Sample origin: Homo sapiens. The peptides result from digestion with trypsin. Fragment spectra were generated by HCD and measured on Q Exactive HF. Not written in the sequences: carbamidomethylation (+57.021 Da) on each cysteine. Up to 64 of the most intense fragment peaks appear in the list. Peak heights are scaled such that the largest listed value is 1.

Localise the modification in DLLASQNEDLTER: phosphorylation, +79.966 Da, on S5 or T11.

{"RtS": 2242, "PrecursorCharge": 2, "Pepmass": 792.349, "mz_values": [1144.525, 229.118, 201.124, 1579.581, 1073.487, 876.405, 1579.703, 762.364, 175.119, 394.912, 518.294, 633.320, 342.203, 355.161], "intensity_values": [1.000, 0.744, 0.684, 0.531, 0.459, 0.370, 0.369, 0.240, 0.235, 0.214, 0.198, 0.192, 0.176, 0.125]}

Localization to S5 is in line with y4 at 518.294, y6 at 762.364 and y7 at 876.405; localization to T11 is not. The modification is placed on S5, which gives DLLAS[+79.9663]QNEDLTER.

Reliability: 0.99
Labelled peaks: 175.119 [y1], 201.124 [a2], 229.118 [b2], 342.203 [b3], 518.294 [y4], 633.320 [y5], 762.364 [y6], 876.405 [y7], 1073.487 [y9-H3PO4], 1144.525 [y10-H3PO4]